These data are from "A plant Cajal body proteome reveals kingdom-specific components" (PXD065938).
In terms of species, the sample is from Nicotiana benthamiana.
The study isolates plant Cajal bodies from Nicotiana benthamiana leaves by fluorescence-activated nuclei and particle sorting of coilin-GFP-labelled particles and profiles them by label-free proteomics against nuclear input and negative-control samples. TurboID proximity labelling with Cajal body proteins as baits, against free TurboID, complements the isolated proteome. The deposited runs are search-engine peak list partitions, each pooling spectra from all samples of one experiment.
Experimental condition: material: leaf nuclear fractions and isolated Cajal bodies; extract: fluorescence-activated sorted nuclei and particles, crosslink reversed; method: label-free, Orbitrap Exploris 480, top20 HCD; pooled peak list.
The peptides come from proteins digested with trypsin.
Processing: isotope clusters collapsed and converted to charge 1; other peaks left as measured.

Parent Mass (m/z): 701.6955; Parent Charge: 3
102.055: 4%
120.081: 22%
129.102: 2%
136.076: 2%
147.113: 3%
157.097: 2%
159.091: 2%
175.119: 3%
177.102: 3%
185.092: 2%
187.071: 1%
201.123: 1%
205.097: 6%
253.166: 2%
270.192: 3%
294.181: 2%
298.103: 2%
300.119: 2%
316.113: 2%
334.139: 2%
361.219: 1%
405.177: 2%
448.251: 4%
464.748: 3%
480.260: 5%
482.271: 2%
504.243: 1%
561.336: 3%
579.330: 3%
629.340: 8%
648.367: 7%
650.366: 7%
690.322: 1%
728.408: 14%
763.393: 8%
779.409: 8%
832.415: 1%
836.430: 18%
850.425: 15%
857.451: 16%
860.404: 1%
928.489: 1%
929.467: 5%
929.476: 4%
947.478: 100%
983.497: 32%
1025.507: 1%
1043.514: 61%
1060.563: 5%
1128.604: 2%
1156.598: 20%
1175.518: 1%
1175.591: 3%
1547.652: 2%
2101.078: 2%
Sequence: LRPDFVEADLPSDSLSSVR
Confidence in the match: 0.99
Mods: none
Elemental formula: C91H147N25O32
Monoisotopic mass: 2102.0644 Da
Error: +0.1 ppm
Intensity explained: 75%
Bonds covered: 15 of 18
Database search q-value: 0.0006
Peak labels: 175.119 = y1, 361.219 = y3, 448.251 = y4, 561.336 = y5, 648.367 = y6, 763.393 = y7, 850.425 = y8, 947.478 = y9, 1060.563 = y10, 1175.591 = y11, 270.192 = b2, 482.271 = b4, 629.340 = b5, 728.408 = b6, 857.451 = b7, 928.489 = b8, 464.748 = b8(2+), 1043.514 = b9, 1156.598 = b10, 832.415 = y8-H2O, 929.467 = y9-H2O, 860.404 = y16-NH3(2+), 253.166 = b2-NH3, 1025.507 = b9-H2O, 1128.604 = a10, 157.097 = internal-PS-CO, 185.092 = internal-PS, 187.071 = internal-AD, 201.123 = internal-SL, 298.103 = internal-EAD-H2O, 300.119 = internal-PSD, 316.113 = internal-EAD, 102.055 = imm E, 120.081 = imm F